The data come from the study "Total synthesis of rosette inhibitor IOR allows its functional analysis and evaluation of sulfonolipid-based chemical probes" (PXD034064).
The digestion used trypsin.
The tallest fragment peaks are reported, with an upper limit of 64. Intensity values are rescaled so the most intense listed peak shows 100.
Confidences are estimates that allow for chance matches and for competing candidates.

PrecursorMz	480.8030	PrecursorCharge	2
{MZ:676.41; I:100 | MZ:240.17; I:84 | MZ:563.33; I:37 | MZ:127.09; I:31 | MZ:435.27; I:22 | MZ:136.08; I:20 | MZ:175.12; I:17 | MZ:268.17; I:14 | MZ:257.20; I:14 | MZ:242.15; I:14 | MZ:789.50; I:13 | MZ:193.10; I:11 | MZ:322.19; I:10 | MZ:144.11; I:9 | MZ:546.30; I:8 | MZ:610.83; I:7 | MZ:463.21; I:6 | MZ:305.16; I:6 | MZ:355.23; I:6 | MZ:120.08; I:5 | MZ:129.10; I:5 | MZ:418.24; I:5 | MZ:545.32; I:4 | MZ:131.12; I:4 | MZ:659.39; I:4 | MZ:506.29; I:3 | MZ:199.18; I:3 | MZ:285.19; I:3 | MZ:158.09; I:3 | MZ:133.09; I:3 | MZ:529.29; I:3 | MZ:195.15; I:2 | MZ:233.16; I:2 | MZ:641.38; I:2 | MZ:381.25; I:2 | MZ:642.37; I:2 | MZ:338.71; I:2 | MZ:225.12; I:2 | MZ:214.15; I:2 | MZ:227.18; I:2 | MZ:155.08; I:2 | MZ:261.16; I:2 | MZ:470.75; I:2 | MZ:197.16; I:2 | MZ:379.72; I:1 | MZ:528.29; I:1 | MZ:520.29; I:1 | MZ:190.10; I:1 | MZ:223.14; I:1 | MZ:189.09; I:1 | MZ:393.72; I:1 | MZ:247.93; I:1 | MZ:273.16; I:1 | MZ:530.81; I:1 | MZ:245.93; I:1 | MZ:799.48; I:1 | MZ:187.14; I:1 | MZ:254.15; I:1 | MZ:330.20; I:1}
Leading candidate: K(carb)ILQLFR, probability 85% or (carb)-KILQLFR, probability 5%
These differ only in where the modification sits.
Elemental formula: C45H77N13O10 | Mass error: -0.2 ppm | Matched intensity: 60% | Bond coverage: 6 of 6 | Organism: Salpingoeca rosetta | Observed mass: 959.591 Da
What each peak is (best match):
ion	m/z
imm. F	120.08
a_1	144.11
y_1-17	158.09
y_1	175.12
internal IL-28	199.18
internal LQ-28	214.15
internal IL	227.18
internal LF-28	233.16
internal LQ	242.15
a_2	257.20
internal LF	261.16
b_2-17	268.17
b_2	285.19
y_2-17	305.16
y_2	322.19
y_5-17^2	330.20
y_5^2	338.71
internal ILQ	355.23
b_3-17	381.25
y_3-17	418.24
y_3	435.27
y_4-18	545.32
y_4-17	546.30
y_4	563.33
y_5-17	659.39
y_5	676.41
y_6	789.50